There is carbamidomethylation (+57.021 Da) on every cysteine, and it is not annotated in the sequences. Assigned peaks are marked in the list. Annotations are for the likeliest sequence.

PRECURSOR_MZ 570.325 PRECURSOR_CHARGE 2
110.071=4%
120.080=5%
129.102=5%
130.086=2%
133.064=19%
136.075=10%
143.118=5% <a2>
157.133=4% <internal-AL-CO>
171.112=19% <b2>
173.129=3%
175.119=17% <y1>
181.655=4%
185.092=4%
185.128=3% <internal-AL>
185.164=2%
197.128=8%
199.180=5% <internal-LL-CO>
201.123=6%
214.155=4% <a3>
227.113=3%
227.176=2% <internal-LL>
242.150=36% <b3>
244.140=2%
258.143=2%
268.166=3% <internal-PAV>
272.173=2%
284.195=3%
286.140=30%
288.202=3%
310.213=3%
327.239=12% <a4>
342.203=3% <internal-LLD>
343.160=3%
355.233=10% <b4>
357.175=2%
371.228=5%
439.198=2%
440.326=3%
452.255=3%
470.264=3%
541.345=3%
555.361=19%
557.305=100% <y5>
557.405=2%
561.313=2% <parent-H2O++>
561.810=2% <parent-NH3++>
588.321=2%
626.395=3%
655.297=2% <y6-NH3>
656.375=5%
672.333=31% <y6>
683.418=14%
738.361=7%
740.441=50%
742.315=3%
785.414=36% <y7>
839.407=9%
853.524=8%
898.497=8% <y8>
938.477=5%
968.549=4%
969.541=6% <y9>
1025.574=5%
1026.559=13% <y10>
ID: LGALLDPAVDR (prob. 99%)
Formula: C50H86N14O16
Monoisotopic mass: 1138.6346 Da
Bond coverage: 7 of 10
Protein's organism: Mycobacterium tuberculosis
Measured neutral mass: 1138.635 Da
Order not fixed by the main ion series: P7-D10
Apparently also in the isolation window: LGDLGGAPAVLR [z=2] - 286.140 [b3]; 288.202 [y2]; 555.361 [y5]; 626.395 [y6]; 683.418 [y7]; 740.441 [y8]; 853.524 [y9]; 968.549 [y10]; 1025.574 [y11]

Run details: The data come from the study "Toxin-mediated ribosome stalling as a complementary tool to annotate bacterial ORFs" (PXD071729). Organism: Mycobacterium tuberculosis H37Rv. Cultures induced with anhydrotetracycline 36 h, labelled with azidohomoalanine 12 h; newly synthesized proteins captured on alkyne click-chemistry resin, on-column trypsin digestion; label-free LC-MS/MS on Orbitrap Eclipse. Digestion was done with trypsin. Data acquired on Orbitrap Eclipse.